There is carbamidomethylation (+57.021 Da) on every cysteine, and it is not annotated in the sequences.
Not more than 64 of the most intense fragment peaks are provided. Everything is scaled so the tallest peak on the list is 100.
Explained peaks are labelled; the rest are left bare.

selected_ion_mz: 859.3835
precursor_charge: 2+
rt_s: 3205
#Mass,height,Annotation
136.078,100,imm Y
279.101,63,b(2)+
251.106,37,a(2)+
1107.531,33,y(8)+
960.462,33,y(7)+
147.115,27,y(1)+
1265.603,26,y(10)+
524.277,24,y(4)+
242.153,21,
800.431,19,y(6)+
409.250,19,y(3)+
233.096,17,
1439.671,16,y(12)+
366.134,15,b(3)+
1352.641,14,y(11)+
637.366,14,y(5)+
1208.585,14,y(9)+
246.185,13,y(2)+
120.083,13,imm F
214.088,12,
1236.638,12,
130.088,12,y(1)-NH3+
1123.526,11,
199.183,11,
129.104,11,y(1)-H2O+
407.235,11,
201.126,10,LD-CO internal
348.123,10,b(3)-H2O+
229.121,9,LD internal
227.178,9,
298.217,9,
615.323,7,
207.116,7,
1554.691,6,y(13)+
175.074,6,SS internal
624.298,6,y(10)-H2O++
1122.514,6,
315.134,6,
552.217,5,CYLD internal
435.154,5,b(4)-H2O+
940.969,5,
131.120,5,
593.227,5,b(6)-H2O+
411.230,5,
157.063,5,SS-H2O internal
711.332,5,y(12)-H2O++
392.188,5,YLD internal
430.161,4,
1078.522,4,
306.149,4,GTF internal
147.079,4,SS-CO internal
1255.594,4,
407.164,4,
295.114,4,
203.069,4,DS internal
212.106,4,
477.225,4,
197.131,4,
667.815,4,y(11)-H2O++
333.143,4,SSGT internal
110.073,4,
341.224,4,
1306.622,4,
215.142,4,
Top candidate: YDSSGTFCYLDYVK
Confidence in the match: 0.99
Modifications: only the fixed ones; Chemical formula: C78H108N16O26S; Calculated mass: 1716.7341 Da; Precursor error: +10.7 ppm; Share of listed intensity explained: 75%; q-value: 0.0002; Protein match: Crp/Fnr family transcriptional regulator (RAK27_03300, A0AAW9JQV1); Residues: 69-82; Neutral mass: 1716.752 Da; Order taken from the database: none

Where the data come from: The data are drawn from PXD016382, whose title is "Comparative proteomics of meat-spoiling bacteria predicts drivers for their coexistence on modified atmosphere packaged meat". Recorded for this sample: material: bacterial cells; medium: meat simulation medium; time: exponential growth phase. enzyme=trypsin. Mass spectrometer Q Exactive HF-X, fragmentation HCD.